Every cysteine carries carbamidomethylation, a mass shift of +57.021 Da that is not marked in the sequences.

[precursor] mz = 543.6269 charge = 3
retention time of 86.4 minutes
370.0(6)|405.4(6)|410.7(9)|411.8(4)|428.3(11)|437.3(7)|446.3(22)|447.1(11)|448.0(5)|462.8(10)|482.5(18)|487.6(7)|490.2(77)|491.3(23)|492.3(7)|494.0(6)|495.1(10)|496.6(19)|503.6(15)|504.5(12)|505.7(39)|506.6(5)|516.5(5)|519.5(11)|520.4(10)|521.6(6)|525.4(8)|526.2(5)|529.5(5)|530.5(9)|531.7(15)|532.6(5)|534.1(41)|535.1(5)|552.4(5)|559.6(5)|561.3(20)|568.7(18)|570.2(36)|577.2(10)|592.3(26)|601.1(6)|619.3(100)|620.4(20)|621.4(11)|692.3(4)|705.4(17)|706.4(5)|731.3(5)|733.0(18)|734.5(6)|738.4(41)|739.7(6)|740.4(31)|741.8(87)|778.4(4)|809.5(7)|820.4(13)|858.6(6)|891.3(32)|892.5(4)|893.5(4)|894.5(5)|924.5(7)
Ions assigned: 490.2 -> b4, 491.3 -> b4 M+1, 505.7 -> b9^2, 570.2 -> y10^2, 619.3 -> y5, 620.4 -> y5 M+1, 741.8 -> b13^2 or y13^2
Ranked matches:
1) FTLKGSVYNDPFIK [0.65]

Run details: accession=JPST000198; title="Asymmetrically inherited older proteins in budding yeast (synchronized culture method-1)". The analysed material came from Saccharomyces cerevisiae. Sample conditions: material: mother cells; treatment: alpha-factor synchronization; time: one cell cycle after G1 release; fraction: fraction 11. The digesting enzyme was trypsin. The instrument was LTQ Orbitrap. Fragment m/z values are accurate only to about 0.5.